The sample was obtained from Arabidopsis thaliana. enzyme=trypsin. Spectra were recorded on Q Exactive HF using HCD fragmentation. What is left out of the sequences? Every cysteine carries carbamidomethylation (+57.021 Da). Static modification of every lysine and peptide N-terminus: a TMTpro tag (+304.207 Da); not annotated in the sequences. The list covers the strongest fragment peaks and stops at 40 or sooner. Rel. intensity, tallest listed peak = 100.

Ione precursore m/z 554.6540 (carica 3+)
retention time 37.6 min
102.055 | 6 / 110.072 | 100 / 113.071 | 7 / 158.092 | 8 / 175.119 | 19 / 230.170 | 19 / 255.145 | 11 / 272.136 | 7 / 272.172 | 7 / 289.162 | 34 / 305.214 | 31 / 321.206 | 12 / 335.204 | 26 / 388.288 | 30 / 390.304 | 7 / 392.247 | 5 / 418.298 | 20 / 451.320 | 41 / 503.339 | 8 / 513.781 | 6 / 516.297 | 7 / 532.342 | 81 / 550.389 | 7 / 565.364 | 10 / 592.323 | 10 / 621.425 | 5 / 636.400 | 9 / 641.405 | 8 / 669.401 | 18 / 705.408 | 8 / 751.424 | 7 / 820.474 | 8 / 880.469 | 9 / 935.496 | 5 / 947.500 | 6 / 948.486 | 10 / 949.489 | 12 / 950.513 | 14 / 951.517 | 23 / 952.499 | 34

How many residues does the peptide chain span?
The peptide is 9 residues long.

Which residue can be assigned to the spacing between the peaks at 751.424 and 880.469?
For a gap of 129.045, the match is glutamate (E), with residue mass 129.043.

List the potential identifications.
INHLEDANK
ID confidence: 0.99
Runners-up: none

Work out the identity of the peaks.
110.072: H immonium, 532.342: b2, 451.320: y1, 305.214: cleaved tag, 335.204: b3^2, 418.298: b1, 669.401: b3, 565.364: y2, 636.400: y3, 880.469: y5, 641.405: a3, 751.424: y4, 390.304: a1, 513.781: b6^2, 102.055: E immonium

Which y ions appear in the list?
y1, y2, y3, y4 and y5.